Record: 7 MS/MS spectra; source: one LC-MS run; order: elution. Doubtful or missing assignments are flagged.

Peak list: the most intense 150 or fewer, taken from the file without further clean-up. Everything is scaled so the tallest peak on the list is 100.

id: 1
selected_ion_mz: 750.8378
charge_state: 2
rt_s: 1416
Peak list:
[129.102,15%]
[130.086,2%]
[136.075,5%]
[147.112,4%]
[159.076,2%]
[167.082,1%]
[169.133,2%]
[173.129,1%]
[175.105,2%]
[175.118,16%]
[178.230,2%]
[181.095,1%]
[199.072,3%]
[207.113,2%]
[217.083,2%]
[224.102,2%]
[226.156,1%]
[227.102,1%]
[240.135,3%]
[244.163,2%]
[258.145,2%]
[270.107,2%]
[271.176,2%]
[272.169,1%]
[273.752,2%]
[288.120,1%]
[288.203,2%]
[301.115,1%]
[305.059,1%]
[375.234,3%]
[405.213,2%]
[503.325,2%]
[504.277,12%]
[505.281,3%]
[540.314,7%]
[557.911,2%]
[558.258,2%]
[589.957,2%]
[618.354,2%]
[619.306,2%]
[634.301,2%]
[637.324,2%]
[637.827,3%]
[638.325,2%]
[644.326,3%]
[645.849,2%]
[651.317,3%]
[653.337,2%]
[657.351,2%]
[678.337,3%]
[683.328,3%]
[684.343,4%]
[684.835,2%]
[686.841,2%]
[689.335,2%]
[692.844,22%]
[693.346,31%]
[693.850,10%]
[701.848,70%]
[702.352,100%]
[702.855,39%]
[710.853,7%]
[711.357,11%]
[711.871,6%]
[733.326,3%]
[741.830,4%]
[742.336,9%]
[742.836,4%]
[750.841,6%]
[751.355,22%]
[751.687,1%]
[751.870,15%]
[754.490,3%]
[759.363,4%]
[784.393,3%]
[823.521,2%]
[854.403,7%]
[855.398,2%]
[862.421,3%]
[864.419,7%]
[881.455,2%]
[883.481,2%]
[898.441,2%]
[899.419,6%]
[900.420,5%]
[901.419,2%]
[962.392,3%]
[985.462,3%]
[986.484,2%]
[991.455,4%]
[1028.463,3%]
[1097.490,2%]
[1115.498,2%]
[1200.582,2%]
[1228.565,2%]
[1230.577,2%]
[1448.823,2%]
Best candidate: ESALSRAS[Phospho]DESLR (strong, 90%); ESALS[Phospho]RASDESLR (very weak, 5%)
PTMs: phosphorylation on S8; Calculated monoisotopic mass: 1499.6617 Da; Backbone bonds with an ion: 8 of 12; Measured neutral mass: 1499.661 Da
Fragment annotation (best match): 175.118 -> y1, 199.072 -> b2-H2O, 217.083 -> b2, 270.107 -> b3-H2O, 271.176 -> y2-NH3, 288.120 -> b3, 288.203 -> y2, 375.234 -> y3, 504.277 -> y4, 505.281 -> y4 iso1, 558.258 -> b11-H3PO4^2, 619.306 -> y5, 637.324 -> y12-H3PO4^2, 637.827 -> y12-H3PO4^2 iso1, 638.325 -> y12-H3PO4^2 iso2, 644.326 -> b6, 701.848 -> precursor-H3PO4^2, 702.352 -> precursor-H3PO4^2 iso1, 702.855 -> precursor-H3PO4^2 iso2, 741.830 -> precursor-H2O^2, 742.336 -> precursor-NH3^2, 742.836 -> precursor-NH3^2 iso1, 750.841 -> precursor^2, 759.363 -> y7-H3PO4, 784.393 -> b8-H3PO4, 899.419 -> b9-H3PO4, 900.420 -> b9-H3PO4 iso1, 901.419 -> b9-H3PO4 iso2, 1028.463 -> b10-H3PO4, 1115.498 -> b11-H3PO4, 1228.565 -> b12-H3PO4

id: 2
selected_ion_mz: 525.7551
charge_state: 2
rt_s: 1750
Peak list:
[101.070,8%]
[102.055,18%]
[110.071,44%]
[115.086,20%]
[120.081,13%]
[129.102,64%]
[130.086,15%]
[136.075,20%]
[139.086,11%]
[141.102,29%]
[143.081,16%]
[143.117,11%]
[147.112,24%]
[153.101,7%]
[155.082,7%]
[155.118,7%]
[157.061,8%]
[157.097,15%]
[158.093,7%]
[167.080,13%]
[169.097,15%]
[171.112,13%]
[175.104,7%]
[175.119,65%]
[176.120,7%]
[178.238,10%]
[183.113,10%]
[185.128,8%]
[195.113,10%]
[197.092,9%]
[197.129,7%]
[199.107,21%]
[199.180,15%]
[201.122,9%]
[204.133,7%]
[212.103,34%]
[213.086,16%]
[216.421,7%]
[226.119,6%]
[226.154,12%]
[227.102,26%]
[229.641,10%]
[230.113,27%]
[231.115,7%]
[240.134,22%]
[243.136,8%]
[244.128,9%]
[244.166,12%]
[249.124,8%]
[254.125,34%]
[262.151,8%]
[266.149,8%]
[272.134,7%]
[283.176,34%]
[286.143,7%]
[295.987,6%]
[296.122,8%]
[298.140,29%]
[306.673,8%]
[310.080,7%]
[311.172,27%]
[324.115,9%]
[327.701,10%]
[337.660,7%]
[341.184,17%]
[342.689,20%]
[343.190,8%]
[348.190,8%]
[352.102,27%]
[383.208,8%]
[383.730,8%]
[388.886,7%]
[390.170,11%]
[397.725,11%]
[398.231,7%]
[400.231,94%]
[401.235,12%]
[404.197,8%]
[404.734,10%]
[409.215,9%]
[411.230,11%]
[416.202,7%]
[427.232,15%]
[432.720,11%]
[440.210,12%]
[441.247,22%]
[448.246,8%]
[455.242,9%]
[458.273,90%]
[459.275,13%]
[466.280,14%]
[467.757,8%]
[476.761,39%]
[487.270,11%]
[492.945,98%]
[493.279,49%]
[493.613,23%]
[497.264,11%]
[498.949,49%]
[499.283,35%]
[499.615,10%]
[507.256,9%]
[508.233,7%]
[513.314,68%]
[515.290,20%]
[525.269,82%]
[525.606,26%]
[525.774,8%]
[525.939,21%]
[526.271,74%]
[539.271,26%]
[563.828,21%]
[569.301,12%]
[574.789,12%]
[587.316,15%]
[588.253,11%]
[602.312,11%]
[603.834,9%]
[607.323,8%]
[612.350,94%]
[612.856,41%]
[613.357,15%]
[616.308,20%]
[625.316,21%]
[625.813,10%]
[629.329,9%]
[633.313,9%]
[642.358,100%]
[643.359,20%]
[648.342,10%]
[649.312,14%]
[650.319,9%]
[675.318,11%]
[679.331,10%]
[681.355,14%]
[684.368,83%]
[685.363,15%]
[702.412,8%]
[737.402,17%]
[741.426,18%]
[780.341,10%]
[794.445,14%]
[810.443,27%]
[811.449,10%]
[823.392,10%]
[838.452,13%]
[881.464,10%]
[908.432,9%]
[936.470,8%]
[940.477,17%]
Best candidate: AAS[Phospho]VELPQR (very strong, 99%)
PTMs: phosphorylation on S3; Calculated monoisotopic mass: 1049.4907 Da; Backbone bonds with an ion: 6 of 8; Measured neutral mass: 1049.496 Da
Fragment annotation: 101.070 -> immonium Q, 102.055 -> immonium E, 115.086 -> a2, 143.081 -> b2, 158.093 -> y1-NH3, 175.119 -> y1, 176.120 -> y1 iso1, 212.103 -> b3-H3PO4, 310.080 -> b3, 311.172 -> b4-H3PO4, 383.208 -> y3-NH3, 400.231 -> y3, 401.235 -> y3 iso1, 440.210 -> b5-H3PO4, 441.247 -> y8-H3PO4^2, 476.761 -> precursor-H3PO4^2, 513.314 -> y4, 642.358 -> y5, 643.359 -> y5 iso1, 741.426 -> y6, 810.443 -> y7-H3PO4, 811.449 -> y7-H3PO4 iso1, 908.432 -> y7

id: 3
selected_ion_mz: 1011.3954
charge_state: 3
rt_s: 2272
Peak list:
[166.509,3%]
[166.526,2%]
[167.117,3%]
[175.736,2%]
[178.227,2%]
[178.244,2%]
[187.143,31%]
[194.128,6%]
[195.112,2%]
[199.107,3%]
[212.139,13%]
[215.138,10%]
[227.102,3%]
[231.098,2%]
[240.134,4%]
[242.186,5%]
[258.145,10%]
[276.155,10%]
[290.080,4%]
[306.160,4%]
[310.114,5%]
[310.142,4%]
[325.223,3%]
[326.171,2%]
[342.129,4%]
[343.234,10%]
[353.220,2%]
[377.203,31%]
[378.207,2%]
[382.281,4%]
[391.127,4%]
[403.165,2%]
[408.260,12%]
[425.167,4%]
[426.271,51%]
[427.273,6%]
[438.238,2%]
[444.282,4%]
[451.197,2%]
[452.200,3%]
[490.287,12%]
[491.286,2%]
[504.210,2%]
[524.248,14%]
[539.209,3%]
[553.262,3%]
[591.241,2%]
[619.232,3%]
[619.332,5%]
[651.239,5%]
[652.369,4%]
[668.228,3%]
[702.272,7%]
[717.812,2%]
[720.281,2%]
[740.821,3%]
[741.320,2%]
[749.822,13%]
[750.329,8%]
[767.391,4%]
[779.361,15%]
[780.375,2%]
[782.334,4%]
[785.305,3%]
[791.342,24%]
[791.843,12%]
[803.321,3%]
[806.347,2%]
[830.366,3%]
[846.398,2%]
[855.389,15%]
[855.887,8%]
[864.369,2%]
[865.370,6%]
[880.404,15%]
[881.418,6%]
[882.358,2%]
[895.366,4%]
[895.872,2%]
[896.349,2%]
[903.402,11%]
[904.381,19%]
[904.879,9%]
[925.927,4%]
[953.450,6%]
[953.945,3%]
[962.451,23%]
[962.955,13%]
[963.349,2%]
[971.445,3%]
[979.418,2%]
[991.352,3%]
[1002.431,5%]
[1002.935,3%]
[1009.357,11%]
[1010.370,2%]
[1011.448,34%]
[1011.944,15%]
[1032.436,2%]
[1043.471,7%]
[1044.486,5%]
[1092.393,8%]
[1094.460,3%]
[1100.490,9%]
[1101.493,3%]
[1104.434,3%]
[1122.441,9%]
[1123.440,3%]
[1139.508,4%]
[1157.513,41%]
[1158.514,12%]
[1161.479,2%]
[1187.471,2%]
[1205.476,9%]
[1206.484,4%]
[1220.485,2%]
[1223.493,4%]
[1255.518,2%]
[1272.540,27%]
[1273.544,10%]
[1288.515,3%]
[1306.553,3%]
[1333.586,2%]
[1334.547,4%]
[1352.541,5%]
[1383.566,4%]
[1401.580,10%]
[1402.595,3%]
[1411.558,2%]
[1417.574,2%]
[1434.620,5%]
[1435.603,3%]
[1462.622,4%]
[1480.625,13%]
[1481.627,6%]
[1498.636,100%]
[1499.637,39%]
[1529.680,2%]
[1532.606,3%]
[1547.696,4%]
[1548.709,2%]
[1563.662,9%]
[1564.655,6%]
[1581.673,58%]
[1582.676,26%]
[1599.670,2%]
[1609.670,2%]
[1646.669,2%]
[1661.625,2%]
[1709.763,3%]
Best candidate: DLGS[Phospho]AAASGESAGGGDGGSDTAEEPGEAQDMR (weak, 40%); GSYGGFDDYGGYNNYGYGNDGFDDRMR (very weak, 10%); DLGSAAAS[Phospho]GESAGGGDGGSDTAEEPGEAQDMR (very weak, 5%)
Measured neutral mass: 3031.164 Da
Fragment annotation (best match): 258.145 -> a3, 306.160 -> y2, 452.200 -> y8^2, 806.347 -> y7, 903.402 -> y8, 1032.436 -> y9, 1161.479 -> y10, 1333.586 -> y12

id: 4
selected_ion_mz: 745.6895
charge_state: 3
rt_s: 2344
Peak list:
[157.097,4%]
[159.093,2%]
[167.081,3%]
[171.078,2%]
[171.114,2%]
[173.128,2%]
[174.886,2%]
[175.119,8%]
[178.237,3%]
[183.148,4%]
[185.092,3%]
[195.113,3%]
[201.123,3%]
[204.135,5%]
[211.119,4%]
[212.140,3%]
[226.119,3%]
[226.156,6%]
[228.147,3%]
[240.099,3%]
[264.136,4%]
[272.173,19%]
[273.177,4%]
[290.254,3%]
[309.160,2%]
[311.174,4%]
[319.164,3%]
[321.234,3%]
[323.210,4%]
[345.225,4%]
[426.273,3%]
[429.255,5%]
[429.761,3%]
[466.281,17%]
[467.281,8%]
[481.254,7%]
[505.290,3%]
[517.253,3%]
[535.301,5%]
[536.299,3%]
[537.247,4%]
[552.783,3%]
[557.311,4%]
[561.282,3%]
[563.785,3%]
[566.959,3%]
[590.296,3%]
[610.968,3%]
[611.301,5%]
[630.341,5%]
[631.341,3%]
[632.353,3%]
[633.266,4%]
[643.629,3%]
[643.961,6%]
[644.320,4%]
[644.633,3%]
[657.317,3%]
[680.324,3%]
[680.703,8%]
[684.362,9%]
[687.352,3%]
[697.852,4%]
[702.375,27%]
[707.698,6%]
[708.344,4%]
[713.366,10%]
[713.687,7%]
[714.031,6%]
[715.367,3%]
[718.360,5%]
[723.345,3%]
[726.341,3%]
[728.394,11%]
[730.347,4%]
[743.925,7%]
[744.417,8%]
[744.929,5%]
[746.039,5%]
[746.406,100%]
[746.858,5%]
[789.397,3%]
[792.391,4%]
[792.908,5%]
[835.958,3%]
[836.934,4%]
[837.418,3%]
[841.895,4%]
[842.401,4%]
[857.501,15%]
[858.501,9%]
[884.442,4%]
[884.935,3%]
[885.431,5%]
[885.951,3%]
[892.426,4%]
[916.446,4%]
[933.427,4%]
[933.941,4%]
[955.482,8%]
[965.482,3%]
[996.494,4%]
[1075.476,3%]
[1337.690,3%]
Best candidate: KPLSVS[Phospho]PSTDGLRSPS[Phospho]PPPR (weak, 40%); KPLSVSPSTDGLRS[Phospho]PS[Phospho]PPPR (very weak, 20%); KPLSVSPS[Phospho]TDGLRSPS[Phospho]PPPR (very weak, 20%)
Measured neutral mass: 2234.047 Da
Fragment annotation (best match): 175.119 -> y1, 226.156 -> b2, 272.173 -> y2, 273.177 -> y2 iso1, 321.234 -> b3-H2O, 426.273 -> b4, 466.281 -> y4, 467.281 -> y4 iso1, 535.301 -> y5-H3PO4, 536.299 -> y5-H3PO4 iso1, 563.785 -> y10-NH3^2, 632.353 -> y6-H3PO4, 633.266 -> y5, 680.324 -> y12^2, 789.397 -> b7, 792.908 -> b15-H2O^2, 933.941 -> b17^2, 1075.476 -> b10-NH3

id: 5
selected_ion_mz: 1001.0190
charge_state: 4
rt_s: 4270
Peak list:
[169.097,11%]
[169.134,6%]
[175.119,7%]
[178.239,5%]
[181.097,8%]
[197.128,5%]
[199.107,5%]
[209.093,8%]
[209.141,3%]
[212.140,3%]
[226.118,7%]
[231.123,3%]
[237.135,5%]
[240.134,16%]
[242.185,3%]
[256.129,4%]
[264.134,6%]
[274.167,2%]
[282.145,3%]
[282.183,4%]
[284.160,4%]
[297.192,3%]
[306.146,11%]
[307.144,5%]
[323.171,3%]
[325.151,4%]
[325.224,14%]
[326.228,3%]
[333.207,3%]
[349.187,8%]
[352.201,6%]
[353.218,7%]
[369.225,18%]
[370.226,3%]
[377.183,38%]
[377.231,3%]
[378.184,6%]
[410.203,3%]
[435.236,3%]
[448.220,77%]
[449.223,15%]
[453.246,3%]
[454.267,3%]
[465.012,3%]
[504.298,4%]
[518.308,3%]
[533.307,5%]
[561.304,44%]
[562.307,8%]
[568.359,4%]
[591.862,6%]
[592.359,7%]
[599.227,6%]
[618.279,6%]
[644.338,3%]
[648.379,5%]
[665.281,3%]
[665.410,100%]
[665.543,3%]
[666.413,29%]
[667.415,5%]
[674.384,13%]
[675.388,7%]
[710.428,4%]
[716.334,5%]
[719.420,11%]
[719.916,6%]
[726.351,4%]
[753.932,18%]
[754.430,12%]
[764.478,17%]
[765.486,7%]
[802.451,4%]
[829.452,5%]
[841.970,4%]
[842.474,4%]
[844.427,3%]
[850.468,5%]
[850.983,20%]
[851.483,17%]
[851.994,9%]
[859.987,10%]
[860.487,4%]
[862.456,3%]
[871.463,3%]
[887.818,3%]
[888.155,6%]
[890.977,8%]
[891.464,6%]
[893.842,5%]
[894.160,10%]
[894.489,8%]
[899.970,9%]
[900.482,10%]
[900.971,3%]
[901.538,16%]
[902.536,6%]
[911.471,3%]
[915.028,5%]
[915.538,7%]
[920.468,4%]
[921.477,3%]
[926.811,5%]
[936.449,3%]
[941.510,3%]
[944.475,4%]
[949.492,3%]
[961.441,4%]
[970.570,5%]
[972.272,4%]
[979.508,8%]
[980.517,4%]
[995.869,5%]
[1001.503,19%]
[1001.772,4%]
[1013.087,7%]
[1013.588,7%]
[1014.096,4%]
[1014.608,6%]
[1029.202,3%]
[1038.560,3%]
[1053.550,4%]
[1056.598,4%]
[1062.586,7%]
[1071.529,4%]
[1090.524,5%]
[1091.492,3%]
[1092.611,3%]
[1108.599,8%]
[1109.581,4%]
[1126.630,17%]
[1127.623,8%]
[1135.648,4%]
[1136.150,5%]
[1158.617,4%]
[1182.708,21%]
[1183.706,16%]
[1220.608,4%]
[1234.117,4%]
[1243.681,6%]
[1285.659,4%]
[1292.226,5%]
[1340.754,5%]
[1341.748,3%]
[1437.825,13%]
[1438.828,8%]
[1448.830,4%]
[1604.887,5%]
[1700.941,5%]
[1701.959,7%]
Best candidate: [Gln->pyro-Glu]-QPPAALIKPASS[Phospho]PPSQSASPVKPPS[Phospho]PGTPALHVPAKPPR (moderate, 65%); [Gln->pyro-Glu]-QPPAALIKPAS[Phospho]SPPSQSASPVKPPS[Phospho]PGTPALHVPAKPPR (very weak, 25%)
Measured neutral mass: 4000.047 Da
Fragment annotation (best match): 169.097 -> int(PA), 169.134 -> int(PV-CO), 175.119 -> y1, 181.097 -> a2, 197.128 -> int(PV), 199.107 -> int(TP), 209.093 -> b2, 209.141 -> int(HV-CO), 237.135 -> int(HV), 240.134 -> int(PAA), 242.185 -> int(IK), 256.129 -> int(PAS), 264.134 -> int(PPS-H2O), 282.145 -> int(PPS), 282.183 -> int(PAL), 284.160 -> int(SPV), 297.192 -> int(KPA), 306.146 -> b3, 325.224 -> int(PVK), 326.228 -> int(PVK) iso1, 333.207 -> y6^2, 349.187 -> a4, 352.201 -> y3-NH3, 353.218 -> int(PAAL), 369.225 -> y3, 370.226 -> y3 iso1, 377.183 -> b4, 378.184 -> b4 iso1, 410.203 -> int(PPSQ), 448.220 -> b5, 449.223 -> b5 iso1, 518.308 -> int(PALHV), 533.307 -> a6, 561.304 -> b6, 562.307 -> b6 iso1, 568.359 -> y5, 591.862 -> y11^2, 592.359 -> y11^2 iso1, 648.379 -> y6-NH3, 665.410 -> y6, 666.413 -> y6 iso1, 667.415 -> y6 iso2, 674.384 -> b7, 675.388 -> b7 iso1, 710.428 -> y14-H2O^2, 719.420 -> y14^2, 719.916 -> y14^2 iso1, 753.932 -> y15-H3PO4^2, 754.430 -> y15-H3PO4^2 iso1, 764.478 -> y7, 765.486 -> y7 iso1, 802.451 -> y16-H3PO4^2, 850.983 -> y17-H3PO4^2, 851.483 -> y17-H3PO4^2 iso1, 890.977 -> b19-H3PO4^2, 891.464 -> y17-NH3^2, 899.970 -> y17^2, 901.538 -> y8, 902.536 -> y8 iso1, 915.028 -> y18-H3PO4^2, 970.570 -> b10, 1013.087 -> y20-H3PO4^2, 1013.588 -> y20-H3PO4^2 iso1, 1014.096 -> y20-H3PO4^2 iso2, 1014.608 -> y9, 1053.550 -> y20-NH3^2, 1056.598 -> y21-H3PO4^2, 1126.630 -> b12-H3PO4, 1127.623 -> b12-H3PO4 iso1, 1135.648 -> y23-H3PO4^2, 1136.150 -> y23-H3PO4^2 iso1, 1182.708 -> y11, 1183.706 -> y11 iso1, 1437.825 -> y14, 1438.828 -> y14 iso1, 1700.941 -> y17-H3PO4

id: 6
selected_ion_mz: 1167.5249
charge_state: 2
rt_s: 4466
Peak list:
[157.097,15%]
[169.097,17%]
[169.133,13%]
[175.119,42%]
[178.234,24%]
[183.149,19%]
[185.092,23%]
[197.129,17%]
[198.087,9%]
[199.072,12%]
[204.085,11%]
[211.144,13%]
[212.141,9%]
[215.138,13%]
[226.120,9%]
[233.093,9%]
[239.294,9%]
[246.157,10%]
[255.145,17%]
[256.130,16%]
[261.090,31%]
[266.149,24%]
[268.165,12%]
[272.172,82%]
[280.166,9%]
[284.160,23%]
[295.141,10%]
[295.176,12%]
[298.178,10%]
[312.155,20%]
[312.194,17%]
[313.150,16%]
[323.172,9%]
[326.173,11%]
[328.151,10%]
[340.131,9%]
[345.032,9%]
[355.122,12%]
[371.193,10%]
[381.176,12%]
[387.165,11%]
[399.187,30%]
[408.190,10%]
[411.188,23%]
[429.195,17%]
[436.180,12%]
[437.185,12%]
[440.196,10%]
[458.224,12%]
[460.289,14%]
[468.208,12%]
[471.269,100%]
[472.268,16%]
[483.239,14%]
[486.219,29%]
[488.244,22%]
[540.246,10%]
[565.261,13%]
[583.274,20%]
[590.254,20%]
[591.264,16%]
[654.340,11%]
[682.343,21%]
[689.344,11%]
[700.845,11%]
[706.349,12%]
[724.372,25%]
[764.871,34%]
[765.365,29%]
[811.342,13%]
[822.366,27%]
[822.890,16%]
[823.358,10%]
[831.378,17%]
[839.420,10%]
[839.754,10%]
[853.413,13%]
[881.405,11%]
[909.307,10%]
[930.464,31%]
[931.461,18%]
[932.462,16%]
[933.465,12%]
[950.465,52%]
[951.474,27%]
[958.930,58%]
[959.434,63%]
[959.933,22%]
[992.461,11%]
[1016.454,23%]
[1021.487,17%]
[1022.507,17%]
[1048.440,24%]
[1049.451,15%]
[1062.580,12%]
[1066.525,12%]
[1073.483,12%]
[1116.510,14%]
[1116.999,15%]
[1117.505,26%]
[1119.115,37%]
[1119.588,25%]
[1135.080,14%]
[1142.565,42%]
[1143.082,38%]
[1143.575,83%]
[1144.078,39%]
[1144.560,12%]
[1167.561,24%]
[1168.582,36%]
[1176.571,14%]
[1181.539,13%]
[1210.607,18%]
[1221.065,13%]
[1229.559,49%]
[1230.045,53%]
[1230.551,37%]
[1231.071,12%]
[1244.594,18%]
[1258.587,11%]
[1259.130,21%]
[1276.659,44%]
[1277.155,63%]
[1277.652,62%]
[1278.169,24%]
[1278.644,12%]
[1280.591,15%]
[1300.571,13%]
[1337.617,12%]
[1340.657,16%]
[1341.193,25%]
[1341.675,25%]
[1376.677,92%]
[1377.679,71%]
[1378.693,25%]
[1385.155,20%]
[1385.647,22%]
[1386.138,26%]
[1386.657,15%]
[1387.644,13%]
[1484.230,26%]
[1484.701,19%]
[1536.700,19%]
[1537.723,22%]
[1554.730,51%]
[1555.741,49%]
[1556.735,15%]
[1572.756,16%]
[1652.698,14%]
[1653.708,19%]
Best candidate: SPVDSPVPASMFAPEPSS[Phospho]PGAAR (moderate, 75%); SPVDSPVPASMFAPEPS[Phospho]SPGAAR (very weak, 25%)
Measured neutral mass: 2333.035 Da
Fragment annotation (best match): 157.097 -> a2, 175.119 -> y1, 185.092 -> b2, 226.120 -> int(PGA), 246.157 -> y2, 256.130 -> int(PAS), 266.149 -> b3-H2O, 268.165 -> int(VPA), 284.160 -> b3, 312.155 -> int(PVD), 371.193 -> a4, 381.176 -> b4-H2O, 399.187 -> b4, 411.188 -> int(PEPS), 437.185 -> int(ASMF), 458.224 -> a5, 468.208 -> b5-H2O, 471.269 -> y5, 472.268 -> y5 iso1, 486.219 -> b5, 565.261 -> b6-H2O, 583.274 -> b6, 682.343 -> b7, 724.372 -> y8-H3PO4, 853.413 -> y9-H3PO4, 950.465 -> y10-H3PO4, 951.474 -> y10-H3PO4 iso1, 1048.440 -> y10, 1049.451 -> y10 iso1, 1554.730 -> y16-H3PO4, 1555.741 -> y16-H3PO4 iso1, 1556.735 -> y16-H3PO4 iso2, 1652.698 -> y16, 1653.708 -> y16 iso1

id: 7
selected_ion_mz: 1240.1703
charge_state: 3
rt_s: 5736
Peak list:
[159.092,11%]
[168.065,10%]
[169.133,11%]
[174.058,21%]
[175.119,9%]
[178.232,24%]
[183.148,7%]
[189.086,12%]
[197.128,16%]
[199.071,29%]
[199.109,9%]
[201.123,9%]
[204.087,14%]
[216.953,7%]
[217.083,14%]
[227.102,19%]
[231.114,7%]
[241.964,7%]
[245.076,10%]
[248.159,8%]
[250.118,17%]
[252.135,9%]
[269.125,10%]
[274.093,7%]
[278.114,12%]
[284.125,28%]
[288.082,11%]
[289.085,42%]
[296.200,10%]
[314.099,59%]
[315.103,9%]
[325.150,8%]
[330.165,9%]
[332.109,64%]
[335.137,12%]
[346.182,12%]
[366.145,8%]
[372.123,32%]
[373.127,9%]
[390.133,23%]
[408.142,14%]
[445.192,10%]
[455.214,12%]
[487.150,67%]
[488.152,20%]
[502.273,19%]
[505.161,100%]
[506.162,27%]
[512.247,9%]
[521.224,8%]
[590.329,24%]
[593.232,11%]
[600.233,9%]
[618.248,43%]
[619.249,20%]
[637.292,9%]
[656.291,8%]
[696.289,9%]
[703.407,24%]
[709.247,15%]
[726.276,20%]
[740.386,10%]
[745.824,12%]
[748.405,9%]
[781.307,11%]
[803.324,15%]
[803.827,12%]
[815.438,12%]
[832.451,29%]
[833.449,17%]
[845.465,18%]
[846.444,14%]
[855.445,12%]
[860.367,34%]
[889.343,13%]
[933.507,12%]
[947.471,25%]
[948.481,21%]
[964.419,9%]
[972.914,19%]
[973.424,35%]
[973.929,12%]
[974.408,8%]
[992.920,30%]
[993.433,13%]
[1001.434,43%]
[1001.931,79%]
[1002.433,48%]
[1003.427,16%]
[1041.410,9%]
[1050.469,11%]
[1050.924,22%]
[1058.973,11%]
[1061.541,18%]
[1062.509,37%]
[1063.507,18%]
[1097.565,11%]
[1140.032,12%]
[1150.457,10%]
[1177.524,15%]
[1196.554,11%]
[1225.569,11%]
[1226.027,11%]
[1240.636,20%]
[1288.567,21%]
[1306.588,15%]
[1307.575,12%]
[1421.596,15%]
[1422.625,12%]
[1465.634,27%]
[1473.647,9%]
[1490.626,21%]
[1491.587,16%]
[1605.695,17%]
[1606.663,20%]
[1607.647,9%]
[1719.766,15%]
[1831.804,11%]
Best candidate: [Acetyl]-MDTDLYDEFGNYIGPELDS[Phospho]DEDDDELGRETK (very strong, 99%)
PTMs: acetylation on the N-terminus and phosphorylation on S19; Calculated monoisotopic mass: 3717.4713 Da; Backbone bonds with an ion: 15 of 30; Measured neutral mass: 3717.489 Da
Fragment annotation: 174.058 -> b1, 248.159 -> y2, 284.125 -> int(GPE), 289.085 -> b2, 314.099 -> int(DTD-H2O), 315.103 -> int(DTD-H2O) iso1, 330.165 -> int(TDL), 332.109 -> int(DTD), 335.137 -> int(GNY), 372.123 -> b3-H2O, 373.127 -> b3-H2O iso1, 390.133 -> b3, 408.142 -> int(YDE), 445.192 -> int(DTDL), 455.214 -> int(PELD), 487.150 -> b4-H2O, 488.152 -> b4-H2O iso1, 505.161 -> b4, 506.162 -> b4 iso1, 521.224 -> int(LYDE), 590.329 -> y5, 600.233 -> b5-H2O, 618.248 -> b5, 619.249 -> b5 iso1, 703.407 -> y6, 745.824 -> y13-H3PO4^2, 781.307 -> b6, 803.324 -> y14-H3PO4^2, 803.827 -> y14-H3PO4^2 iso1, 815.438 -> y7-NH3, 832.451 -> y7, 833.449 -> y7 iso1, 947.471 -> y8, 948.481 -> y8 iso1, 972.914 -> y17-H3PO4^2, 973.424 -> y17-H3PO4^2 iso1, 973.929 -> y17-H3PO4^2 iso2, 1001.434 -> y18-H3PO4^2, 1001.931 -> y18-H3PO4^2 iso1, 1002.433 -> y18-H3PO4^2 iso2, 1041.410 -> y18-H2O^2, 1062.509 -> y9, 1063.507 -> y9 iso1, 1177.524 -> y10, 1288.567 -> y11-H2O, 1306.588 -> y11, 1421.596 -> y12, 1490.626 -> y13-H3PO4

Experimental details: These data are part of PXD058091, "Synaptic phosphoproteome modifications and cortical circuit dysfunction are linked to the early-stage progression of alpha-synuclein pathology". Derived from Mus musculus. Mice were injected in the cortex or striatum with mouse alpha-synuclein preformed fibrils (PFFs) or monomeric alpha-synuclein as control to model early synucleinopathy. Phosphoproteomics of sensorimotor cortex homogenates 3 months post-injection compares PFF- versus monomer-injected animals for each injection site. Experimental condition: strain: C57; material: sensorimotor cortex homogenate; treatment: alpha-synuclein preformed fibrils; time: 3 months post-injection; extract: phosphopeptide enrichment (PolyMAC). Protein digestion was performed with trypsin. MS2 spectra: HCD, acquired on Orbitrap Fusion Lumos.